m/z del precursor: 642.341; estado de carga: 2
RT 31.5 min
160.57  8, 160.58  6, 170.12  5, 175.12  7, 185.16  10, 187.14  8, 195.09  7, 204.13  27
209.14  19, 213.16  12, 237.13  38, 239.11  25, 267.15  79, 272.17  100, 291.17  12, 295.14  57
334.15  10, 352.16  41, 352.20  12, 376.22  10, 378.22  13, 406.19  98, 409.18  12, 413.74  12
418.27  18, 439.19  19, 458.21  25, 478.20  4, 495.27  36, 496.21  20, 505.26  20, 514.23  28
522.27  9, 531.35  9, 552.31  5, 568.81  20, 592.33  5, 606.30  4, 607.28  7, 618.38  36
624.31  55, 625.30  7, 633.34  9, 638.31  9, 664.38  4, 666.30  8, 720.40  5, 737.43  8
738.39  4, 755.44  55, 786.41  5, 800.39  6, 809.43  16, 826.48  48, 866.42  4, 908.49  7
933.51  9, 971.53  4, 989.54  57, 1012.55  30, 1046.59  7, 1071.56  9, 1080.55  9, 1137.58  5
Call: FFYAHSLK(hib)GK (high, 90%)
Modified residues: hydroxyisobutyrylation on K8; Chemical formula: C63H90N14O15; Intensity explained: 43%; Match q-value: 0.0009; Observed mass: 1282.667 Da; Order not fixed by the main ion series: none
Annotated peaks:
267.15  a2
989.54  y8
295.14  b2
755.44  y6
826.48  y7
618.38  y5
495.27  y8++
204.13  y2
458.21  b3
568.81  y9++
418.27  y3
378.22  y6++
413.74  y7++
531.35  y4
633.34  p-H2O++
638.31  a5
1080.55  b8
666.30  b5
737.43  y6-H2O
1137.58  b9
552.31  int HSLK(hib)
866.42  b7
971.53  y8-H2O

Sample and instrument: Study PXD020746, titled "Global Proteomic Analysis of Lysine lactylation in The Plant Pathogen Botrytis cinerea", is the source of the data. For digestion, trypsin was used. For these measurements the instrument was Q Exactive HF and fragmentation was done by HCD.